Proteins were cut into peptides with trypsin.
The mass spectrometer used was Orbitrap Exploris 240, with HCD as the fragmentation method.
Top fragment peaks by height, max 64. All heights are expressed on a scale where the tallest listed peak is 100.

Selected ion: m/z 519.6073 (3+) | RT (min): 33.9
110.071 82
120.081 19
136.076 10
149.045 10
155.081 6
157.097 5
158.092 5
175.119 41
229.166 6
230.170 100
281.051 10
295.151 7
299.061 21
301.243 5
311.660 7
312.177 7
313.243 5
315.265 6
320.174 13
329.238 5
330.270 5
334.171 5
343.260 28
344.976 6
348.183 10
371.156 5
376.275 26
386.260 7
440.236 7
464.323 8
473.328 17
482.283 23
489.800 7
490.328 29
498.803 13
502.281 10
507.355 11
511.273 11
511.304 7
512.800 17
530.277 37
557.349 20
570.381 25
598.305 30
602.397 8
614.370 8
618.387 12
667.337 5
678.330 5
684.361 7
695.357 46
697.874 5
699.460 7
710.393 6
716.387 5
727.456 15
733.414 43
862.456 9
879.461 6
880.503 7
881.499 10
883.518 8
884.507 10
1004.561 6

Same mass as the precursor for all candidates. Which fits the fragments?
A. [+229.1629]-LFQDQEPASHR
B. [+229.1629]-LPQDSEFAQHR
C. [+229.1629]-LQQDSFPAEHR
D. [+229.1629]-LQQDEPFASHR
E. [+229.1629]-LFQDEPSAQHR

E fits best.

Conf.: very high, 99%
Peak assignments: 175.12 = y1; 312.18 = y2; 440.24 = y3; 511.27 = y4; 598.31 = y5; 695.36 = y6; 348.18 = y6 2+; 618.39 = b3; 733.41 = b4; 862.46 = b5; 158.09 = y1-NH3; 295.15 = y2-NH3; 678.33 = y6-NH3; 716.39 = b4-NH3; 110.07 = imm H; 120.08 = imm F; 230.17 = tag ion